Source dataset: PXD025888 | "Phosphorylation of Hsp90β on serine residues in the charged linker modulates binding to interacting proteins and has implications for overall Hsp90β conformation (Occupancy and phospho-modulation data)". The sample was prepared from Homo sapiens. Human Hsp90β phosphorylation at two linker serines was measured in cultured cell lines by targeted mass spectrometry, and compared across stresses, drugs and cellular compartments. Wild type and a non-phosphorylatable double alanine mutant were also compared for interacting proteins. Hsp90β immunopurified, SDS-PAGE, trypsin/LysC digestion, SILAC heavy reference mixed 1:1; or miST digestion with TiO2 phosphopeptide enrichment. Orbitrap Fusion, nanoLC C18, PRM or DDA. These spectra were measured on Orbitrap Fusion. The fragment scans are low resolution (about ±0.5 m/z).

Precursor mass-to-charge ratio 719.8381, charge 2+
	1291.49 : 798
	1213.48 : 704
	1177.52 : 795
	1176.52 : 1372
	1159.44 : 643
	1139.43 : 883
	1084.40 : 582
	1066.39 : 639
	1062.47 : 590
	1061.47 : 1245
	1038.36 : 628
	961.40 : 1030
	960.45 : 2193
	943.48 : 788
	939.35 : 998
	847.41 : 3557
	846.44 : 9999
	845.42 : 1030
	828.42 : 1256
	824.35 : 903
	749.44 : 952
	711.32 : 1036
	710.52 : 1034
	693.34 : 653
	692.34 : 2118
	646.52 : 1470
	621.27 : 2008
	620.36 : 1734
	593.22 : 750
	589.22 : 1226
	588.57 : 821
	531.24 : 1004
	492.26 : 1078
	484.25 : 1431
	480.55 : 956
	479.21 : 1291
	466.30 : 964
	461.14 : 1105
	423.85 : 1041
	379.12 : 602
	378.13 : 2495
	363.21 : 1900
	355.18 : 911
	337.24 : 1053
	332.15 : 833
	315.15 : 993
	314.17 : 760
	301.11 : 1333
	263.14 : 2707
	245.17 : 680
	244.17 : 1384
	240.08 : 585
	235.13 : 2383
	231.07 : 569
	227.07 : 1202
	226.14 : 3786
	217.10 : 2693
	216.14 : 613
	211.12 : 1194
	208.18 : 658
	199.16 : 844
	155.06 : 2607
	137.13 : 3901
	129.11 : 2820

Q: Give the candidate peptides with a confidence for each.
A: FDDTNPEK(+8)EEAK(+8)
Posterior probability: 99%

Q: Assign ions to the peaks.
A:
- 155.06: y1
- 226.14: y2
- 355.18: y3
- 484.25: y4
- 620.36: y5
- 749.44: y6
- 846.44: y7
- 423.85: y7 2+
- 960.45: y8
- 1061.47: y9
- 531.24: y9 2+
- 1176.52: y10
- 1291.49: y11
- 646.52: y11 2+
- 263.14: b2
- 378.13: b3
- 479.21: b4
- 593.22: b5
- 1084.40: b9
- 1213.48: b10
- 137.13: y1-H2O
- 208.18: y2-H2O
- 337.24: y3-H2O
- 466.30: y4-H2O
- 828.42: y7-H2O
- 943.48: y8-NH3
- 1159.44: y10-NH3
- 461.14: b4-H2O
- 1066.39: b9-H2O
- 235.13: a2
- 379.12: b3 iso1
- 847.41: y7 iso1
- 961.40: y8 iso1
- 1062.47: y9 iso1
- 1177.52: y10 iso1

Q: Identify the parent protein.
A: Glutamine--tRNA ligase (QARS1, P47897), residues 302 to 313.

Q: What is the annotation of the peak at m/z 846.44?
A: m/z: 846.44 | Ion: y7 | Description: the last 7 residues (PEKEEAK), charge 1+

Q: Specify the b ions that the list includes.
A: b2, b3, b4, b5, b9 and b10.

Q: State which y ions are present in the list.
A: y1, y2, y3, y4, y5, y6, y7, y8, y9, y10 and y11.